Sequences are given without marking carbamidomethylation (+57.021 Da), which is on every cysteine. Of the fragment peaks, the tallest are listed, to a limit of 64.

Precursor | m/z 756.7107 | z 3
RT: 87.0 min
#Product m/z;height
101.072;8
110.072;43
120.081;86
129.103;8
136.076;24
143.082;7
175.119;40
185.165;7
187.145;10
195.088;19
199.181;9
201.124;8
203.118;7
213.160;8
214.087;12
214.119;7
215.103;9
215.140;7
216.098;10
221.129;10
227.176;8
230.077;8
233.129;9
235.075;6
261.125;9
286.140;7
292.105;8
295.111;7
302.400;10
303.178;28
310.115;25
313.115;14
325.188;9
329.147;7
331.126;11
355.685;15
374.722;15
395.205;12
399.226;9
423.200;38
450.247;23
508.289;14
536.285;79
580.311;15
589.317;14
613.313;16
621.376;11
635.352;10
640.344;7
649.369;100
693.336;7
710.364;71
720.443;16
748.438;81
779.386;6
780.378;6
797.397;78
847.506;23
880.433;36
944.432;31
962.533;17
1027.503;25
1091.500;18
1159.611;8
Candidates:
  HGDIILVVDNTFM[+15.9949]SPYFQR 99%
PTMs: oxidation on M13
Molecular formula: C103H154N26O30S
Theoretical neutral mass: 2267.1045 Da
Error: +2.5 ppm
Share of listed intensity explained: 92%
Backbone bonds with an ion: 16 of 18
Organism: Homo sapiens
Measured neutral mass: 2267.110 Da
Peak assignments:
ion	m/z
Q immonium	101.072
H immonium	110.072
F immonium	120.081
Y immonium	136.076
y1	175.119
internal LV-CO	185.165
b2	195.088
internal II-CO	199.181
internal LV	213.160
internal VD	215.103
internal NT	216.098
internal II	227.176
internal DN	230.077
internal PY-CO	233.129
internal M[+15.9949]S	235.075
internal PY	261.125
internal GDI	286.140
b3-H2O	292.105
internal FM[+15.9949]	295.111
y2	303.178
b3	310.115
internal DNT-H2O	313.115
b6^2	325.188
internal VDN	329.147
internal DNT	331.126
y5^2	355.685
b7^2	374.722
a4	395.205
internal GDII	399.226
b4	423.200
y3	450.247
a5	508.289
b5	536.285
b11-H2O^2	580.311
b11^2	589.317
y4	613.313
a6	621.376
b6	649.369
y5-NH3	693.336
y5	710.364
a7	720.443
b7	748.438
y6-H2O	779.386
y6	797.397
b8	847.506
y7-CH4SO	880.433
y7	944.432
b9	962.533
y8-CH4SO	1027.503
y8	1091.500
b11-H2O	1159.611

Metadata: Sample: Homo sapiens. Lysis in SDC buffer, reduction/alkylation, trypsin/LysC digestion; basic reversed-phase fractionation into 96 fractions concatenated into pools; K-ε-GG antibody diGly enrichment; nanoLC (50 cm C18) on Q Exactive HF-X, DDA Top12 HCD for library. Sample details: strain: U2OS; material: cells; treatment: MG132 (proteasome inhibitor); dose: 10 µM; time: 4 h; medium: DMEM with 10% fetal bovine serum; extract: diGly (K-ε-GG) antibody enrichment; fraction: pool P2. For digestion, trypsin was used. The method of fragmentation was HCD.